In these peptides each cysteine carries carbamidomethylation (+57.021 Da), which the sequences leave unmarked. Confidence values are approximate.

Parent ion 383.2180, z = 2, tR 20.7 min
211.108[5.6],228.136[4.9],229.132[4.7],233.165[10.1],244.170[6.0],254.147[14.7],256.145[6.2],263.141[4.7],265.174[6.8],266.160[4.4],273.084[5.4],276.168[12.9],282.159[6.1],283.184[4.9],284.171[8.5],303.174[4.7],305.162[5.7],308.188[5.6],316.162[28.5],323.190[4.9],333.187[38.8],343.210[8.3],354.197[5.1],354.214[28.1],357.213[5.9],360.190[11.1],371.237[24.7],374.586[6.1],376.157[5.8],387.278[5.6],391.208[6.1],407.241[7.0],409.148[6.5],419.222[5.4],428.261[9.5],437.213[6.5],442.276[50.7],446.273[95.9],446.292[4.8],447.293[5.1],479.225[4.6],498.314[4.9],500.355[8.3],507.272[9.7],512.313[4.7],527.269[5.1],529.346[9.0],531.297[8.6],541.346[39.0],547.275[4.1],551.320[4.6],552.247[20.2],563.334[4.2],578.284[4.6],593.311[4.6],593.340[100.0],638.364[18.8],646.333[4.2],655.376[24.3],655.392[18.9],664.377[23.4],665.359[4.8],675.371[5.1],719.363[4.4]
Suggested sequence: TAFISAR, probability 0.95
Formula: C34H56N10O10
Theoretical neutral mass: 764.4181 Da
Intensity explained: 36%
Bond coverage: 4 of 6
From protein: TonB-dependent receptor (CCNA_01859, A0A0H3C8C8)
Species: Caulobacter vibrioides
Stretches of unproven order: S5-R7
Ions assigned: y3+ +SAR 333.187, y4+ +I 446.273, y5+ +F 593.340, y6+ +A 664.377, y2-NH3+ 229.132, y3-NH3+ 316.162, y4-H2O+ 428.261

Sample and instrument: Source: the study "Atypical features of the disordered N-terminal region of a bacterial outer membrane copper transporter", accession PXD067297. In terms of species, the sample is from Caulobacter vibrioides NA1000. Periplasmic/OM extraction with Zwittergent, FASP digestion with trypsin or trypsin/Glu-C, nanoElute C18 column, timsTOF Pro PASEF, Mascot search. Protein cleavage by trypsin. Note that the instrument was timsTOF Pro.